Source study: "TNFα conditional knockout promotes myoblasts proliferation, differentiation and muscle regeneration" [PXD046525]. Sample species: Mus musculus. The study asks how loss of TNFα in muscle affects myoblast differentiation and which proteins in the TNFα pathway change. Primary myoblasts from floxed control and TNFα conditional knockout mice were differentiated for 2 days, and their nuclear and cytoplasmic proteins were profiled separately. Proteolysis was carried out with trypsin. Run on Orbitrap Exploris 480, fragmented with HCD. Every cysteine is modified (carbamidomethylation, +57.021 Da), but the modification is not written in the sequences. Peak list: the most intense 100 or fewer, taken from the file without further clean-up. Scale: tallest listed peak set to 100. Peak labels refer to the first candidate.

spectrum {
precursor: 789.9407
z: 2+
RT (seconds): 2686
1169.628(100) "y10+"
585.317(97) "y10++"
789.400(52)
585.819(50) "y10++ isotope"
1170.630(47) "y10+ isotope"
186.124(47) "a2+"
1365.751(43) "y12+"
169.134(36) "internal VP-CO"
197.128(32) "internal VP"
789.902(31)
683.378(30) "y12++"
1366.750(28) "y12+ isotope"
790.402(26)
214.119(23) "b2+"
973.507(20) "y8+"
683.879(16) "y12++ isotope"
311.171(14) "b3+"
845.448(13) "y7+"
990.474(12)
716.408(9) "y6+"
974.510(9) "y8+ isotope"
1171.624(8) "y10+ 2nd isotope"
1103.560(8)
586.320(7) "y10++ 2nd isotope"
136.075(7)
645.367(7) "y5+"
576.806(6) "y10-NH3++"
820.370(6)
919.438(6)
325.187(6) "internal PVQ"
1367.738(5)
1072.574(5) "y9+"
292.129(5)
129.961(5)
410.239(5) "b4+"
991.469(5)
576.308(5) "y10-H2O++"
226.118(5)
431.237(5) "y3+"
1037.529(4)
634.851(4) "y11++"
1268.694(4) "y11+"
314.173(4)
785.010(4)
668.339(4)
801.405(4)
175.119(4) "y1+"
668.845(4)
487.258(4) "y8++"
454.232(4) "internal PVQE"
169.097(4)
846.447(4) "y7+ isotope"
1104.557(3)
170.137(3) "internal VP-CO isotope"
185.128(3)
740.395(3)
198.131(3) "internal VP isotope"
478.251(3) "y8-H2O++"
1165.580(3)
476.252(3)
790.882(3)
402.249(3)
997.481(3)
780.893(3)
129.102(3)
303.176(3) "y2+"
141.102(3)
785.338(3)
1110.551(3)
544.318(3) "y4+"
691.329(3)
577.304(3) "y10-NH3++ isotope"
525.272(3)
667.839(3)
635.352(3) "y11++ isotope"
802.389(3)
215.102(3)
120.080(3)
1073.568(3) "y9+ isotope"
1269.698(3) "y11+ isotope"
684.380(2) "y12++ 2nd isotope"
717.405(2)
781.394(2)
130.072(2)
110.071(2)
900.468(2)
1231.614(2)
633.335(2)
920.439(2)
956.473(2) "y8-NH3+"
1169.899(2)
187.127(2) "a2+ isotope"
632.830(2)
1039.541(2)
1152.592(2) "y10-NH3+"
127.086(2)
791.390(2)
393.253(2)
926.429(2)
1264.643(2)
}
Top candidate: NVPVPVQEATLQQR - high, 90%
Calculated mass: 1577.8526 Da
Intensity explained: 72%
Bond coverage: 12 of 13
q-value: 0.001
Source protein: SH3 and PX domain-containing protein 2B (Sh3pxd2b, A2AAY5)
Protein positions: 739-752